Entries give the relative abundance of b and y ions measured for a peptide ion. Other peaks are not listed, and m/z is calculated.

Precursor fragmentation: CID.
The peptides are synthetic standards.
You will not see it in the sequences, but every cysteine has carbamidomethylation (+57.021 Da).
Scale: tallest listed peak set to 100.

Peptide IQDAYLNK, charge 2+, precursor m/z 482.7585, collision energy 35
(242.150,29%) [b2]
(261.156,4%) [y2]
(357.177,8%) [b3]
(374.240,7%) [y3]
(426.217,14%) [y7++]
(428.214,3%) [b4]
(537.303,6%) [y4]
(591.277,2%) [b5]
(608.340,10%) [y5]
(704.361,2%) [b6]
(723.367,100%) [y6]
(818.404,2%) [b7]
(851.426,9%) [y7]

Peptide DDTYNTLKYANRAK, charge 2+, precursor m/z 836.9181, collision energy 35
(332.109,2%) [b3]
(374.251,2%) [y3]
(488.294,4%) [y4]
(495.172,1%) [b4]
(532.814,2%) [y9++]
(557.756,1%) [b9++]
(559.331,12%) [y5]
(589.836,5%) [y10++]
(609.215,1%) [b5]
(671.367,6%) [y11++]
(710.263,4%) [b6]
(722.394,100%) [y6]
(728.347,5%) [b12++]
(763.865,8%) [b13++]
(779.405,41%) [y13++]
(823.347,2%) [b7]
(850.489,22%) [y7]
(963.573,11%) [y8]
(1064.621,8%) [y9]
(1114.505,5%) [b9]
(1178.664,6%) [y10]
(1185.542,2%) [b10]
(1455.686,1%) [b12]
(1526.723,3%) [b13]

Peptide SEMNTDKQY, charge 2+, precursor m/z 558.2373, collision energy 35
(182.081,31%) [y1]
(217.082,35%) [b2]
(310.140,15%) [y2]
(348.122,9%) [b3]
(403.671,2%) [b7++]
(438.235,12%) [y3]
(450.200,32%) [y7++]
(462.165,11%) [b4]
(467.700,28%) [b8++]
(514.721,3%) [y8++]
(563.213,2%) [b5]
(654.309,18%) [y5]
(678.240,15%) [b6]
(768.352,28%) [y6]
(806.335,35%) [b7]
(899.393,42%) [y7]
(934.393,100%) [b8]

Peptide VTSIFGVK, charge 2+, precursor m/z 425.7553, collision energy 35
(147.113,1%) [y1]
(201.123,31%) [b2]
(303.203,4%) [y3]
(376.221,2%) [y7++]
(450.271,6%) [y4]
(563.355,5%) [y5]
(650.387,100%) [y6]
(704.398,1%) [b7]
(751.435,16%) [y7]

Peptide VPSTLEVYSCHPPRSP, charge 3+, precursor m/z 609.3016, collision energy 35
(197.128,2%) [b2]
(277.158,7%) [y5++]
(284.160,2%) [b3]
(345.688,2%) [y6++]
(456.257,5%) [y4]
(469.219,5%) [y8++]
(498.292,2%) [b5]
(550.751,15%) [y9++]
(553.309,27%) [y5]
(600.285,17%) [y10++]
(627.335,2%) [b6]
(637.298,5%) [b11++]
(664.806,29%) [y11++]
(690.368,5%) [y6]
(721.348,24%) [y12++]
(726.403,5%) [b7]
(771.872,24%) [y13++]
(812.401,2%) [b14++]
(815.388,100%) [y14++]
(855.917,15%) [b15++]
(863.914,41%) [y15++]